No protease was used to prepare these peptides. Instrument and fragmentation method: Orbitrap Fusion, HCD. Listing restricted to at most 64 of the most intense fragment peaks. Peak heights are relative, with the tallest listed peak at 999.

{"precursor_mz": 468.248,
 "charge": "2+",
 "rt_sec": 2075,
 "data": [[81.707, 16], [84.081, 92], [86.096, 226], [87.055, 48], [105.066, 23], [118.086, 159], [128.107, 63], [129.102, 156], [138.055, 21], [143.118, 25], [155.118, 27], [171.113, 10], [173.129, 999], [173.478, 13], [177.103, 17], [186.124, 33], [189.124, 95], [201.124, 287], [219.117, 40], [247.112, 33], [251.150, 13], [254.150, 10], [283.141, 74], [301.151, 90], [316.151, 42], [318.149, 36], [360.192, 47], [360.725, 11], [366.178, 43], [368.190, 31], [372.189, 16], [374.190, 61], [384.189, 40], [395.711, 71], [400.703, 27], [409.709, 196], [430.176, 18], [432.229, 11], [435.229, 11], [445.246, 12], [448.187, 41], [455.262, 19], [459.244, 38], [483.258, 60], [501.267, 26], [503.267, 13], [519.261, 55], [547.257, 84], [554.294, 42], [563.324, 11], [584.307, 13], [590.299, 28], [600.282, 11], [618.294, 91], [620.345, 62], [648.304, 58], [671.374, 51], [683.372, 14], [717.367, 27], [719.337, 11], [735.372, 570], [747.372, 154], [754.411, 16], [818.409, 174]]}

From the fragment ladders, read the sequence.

Neutral precursor mass: 934.481 Da, from m/z 468.248 at charge 2+.

Reading the y ions from the C-terminus, with water plus a proton (19.018) as the start:
y1 118.086: +99.068 = V
y2 189.124: +71.038 = A
y4 435.229: +246.105 = maybe M(+15.99) + V; order not shown
y5 563.324: +128.095 = K
y6 620.345: +57.021 = G
y7 735.372: +115.027 = D
Step from the last y ion to MH+: 200.12 = maybe L/I + S, or T + V; order not shown

b ladder as read from the N-terminus, with a proton (1.007) as the base:
b2 201.124: +200.117 = maybe L/I + S, or T + V; order not shown
b3 316.151: +115.027 = D
b5 501.267: +185.116 = maybe G + K; order not shown
b6 648.304: +147.037 = M(+15.99)
b7 747.372: +99.068 = V
b8 818.409: +71.037 = A
Taking water and the last b ion from MH+ leaves 99.07 = V

What the steps support is <gap 200.117>DGKM(ox)VAV; they leave the rest open.

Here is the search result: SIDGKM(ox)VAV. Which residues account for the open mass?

Gap 200.117 -> SI (200.116)
Whole peptide: calculated 934.479 Da, measured 934.481.

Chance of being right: 0.99
Fragment assignments: 84.08 imm. K-NH3, 86.10 imm. L/I, 118.09 y1, 171.11 y2-H2O, 173.13 a2, 186.12 internal GK, 189.12 y2, 201.12 b2, 219.12 internal M(ox)V-CO, 247.11 internal M(ox)V, 301.15 internal DGK, 316.15 b3, 318.15 internal M(ox)VA, 368.19 y7²⁺, 374.19 b7²⁺, 400.70 b8-H2O²⁺, 409.71 b8²⁺, 432.23 internal GKM(ox)V, 435.23 y4, 448.19 internal DGKM(ox), 459.24 p-H2O²⁺, 483.26 b5-H2O, 501.27 b5, 563.32 y5, 584.31 b6-CH4SO, 620.35 y6, 648.30 b6, 671.37 y7-CH4SO, 683.37 b7-CH4SO, 717.37 y7-H2O, 735.37 y7, 747.37 b7, 754.41 b8-CH4SO, 818.41 b8